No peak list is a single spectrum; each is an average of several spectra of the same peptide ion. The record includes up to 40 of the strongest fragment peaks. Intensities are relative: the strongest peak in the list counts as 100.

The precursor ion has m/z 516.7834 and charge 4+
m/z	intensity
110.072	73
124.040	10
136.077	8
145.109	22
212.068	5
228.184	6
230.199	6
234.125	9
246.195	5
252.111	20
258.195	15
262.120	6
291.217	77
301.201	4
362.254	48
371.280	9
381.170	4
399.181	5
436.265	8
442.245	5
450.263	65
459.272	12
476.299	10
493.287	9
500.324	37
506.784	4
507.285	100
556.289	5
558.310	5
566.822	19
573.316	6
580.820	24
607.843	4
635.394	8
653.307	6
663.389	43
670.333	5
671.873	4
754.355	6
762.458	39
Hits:
1. [iTRAQ4plex]-LIEYVHNFVTNNNAK[iTRAQ4plex] (prob. 99%)
Formula: C88[13C]6H146N24[15N]2O26
Calculated monoisotopic mass: 2063.1044 Da
Share of listed intensity explained: 85%
Peak labels:
110.072	73	imm H
124.040	10	?
136.077	8	imm Y
145.109	22	tag ion
212.068	5	?
228.184	6	?
230.199	6	a1
234.125	9	int NF-CO
246.195	5	?
252.111	20	int HN
258.195	15	b1
262.120	6	int NF
291.217	77	y1
301.201	4	?
362.254	48	y2
371.280	9	b2
381.170	4	?
399.181	5	int HNF
436.265	8	?
442.245	5	?
450.263	65	b6 2+
459.272	12	y3-NH3
476.299	10	y3
493.287	9	?
500.324	37	b3
506.784	4	?
507.285	100	b7 2+
556.289	5	?
558.310	5	?
566.822	19	?
573.316	6	y4-NH3
580.820	24	b8 2+
607.843	4	?
635.394	8	a4
653.307	6	?
663.389	43	b4
670.333	5	?
671.873	4	b10-H2O 2+
754.355	6	?
762.458	39	b5

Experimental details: The sample analysed here came from Plasmodium falciparum. MS2 fragmentation method: HCD.